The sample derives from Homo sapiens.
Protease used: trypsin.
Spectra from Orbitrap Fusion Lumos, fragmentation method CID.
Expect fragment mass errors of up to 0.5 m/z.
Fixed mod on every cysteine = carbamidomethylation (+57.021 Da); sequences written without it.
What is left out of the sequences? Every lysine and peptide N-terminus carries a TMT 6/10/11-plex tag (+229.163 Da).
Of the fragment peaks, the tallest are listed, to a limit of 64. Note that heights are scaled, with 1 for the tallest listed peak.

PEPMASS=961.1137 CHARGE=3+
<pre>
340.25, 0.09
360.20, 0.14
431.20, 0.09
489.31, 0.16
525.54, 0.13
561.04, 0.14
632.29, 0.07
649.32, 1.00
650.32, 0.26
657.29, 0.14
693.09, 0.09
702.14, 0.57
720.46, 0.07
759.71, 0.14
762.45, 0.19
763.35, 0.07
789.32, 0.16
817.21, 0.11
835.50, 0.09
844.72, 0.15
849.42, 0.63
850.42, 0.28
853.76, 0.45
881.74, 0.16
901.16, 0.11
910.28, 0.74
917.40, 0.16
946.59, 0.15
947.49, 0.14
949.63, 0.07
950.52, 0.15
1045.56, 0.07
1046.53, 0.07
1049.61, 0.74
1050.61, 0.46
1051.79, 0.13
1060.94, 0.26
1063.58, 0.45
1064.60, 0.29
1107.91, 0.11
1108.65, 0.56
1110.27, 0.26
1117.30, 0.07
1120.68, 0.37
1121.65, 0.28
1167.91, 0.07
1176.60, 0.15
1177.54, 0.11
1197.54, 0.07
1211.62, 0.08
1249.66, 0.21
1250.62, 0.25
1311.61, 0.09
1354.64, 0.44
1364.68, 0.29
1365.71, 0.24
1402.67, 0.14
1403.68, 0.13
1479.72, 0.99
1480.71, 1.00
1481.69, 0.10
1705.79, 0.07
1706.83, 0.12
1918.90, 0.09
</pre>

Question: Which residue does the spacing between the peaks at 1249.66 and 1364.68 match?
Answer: Spacing 115.02 -> aspartate (D), residue mass 115.03.

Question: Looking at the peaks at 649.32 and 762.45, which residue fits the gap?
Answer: That is a gap of 113.13, so it matches leucine or isoleucine (L/I) (residue mass 113.08).

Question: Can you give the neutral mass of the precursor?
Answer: Taking the proton mass 1.00728 off the m/z and then multiplying by 3 gives 2880.319 Da.

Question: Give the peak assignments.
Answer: 360.20 = y3 +NAR, 489.31 = y4 +E, 649.32 = y5 +C, 762.45 = y6 +I, 849.42 = y7 +S, 1063.58 = y9 +VD, 1176.60 = y10 +L, 1402.67 = y12 +PE, 702.14 = y12^2, 759.71 = y13^2 +D, 817.21 = y14^2 +D, 881.74 = y15^2 +E, 720.46 = b4, 835.50 = b5 +D, 950.52 = b6 +D, 1049.61 = b7 +V, 525.54 = b7^2, 1120.68 = b8 +A, 561.04 = b8^2, 1249.66 = b9 +E, 1364.68 = b10 +D, 1479.72 = b11 +D, 789.32 = b12^2 +P, 1705.79 = b13 +E, 853.76 = b13^2, 910.28 = b14^2 +L, 1060.94 = b17^2 +VDS, 1117.30 = b18^2 +I, 1197.54 = b19^2 +C, 632.29 = y5-NH3, 1045.56 = y9-H2O, 1046.53 = y9-NH3, 693.09 = y12-H2O^2, 844.72 = b13-H2O^2, 901.16 = b14-H2O^2, 650.32 = y5 isotope, 763.35 = y6 isotope, 850.42 = y7 isotope, 1050.61 = b7 isotope, 1064.60 = y9 isotope, 1121.65 = b8 isotope, 1177.54 = y10 isotope, 1365.71 = b10 isotope, 1403.68 = y12 isotope, 1480.71 = b11 isotope

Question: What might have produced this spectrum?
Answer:
  YVDLDDVAEDDPELVDSICENAR (confidence 99%)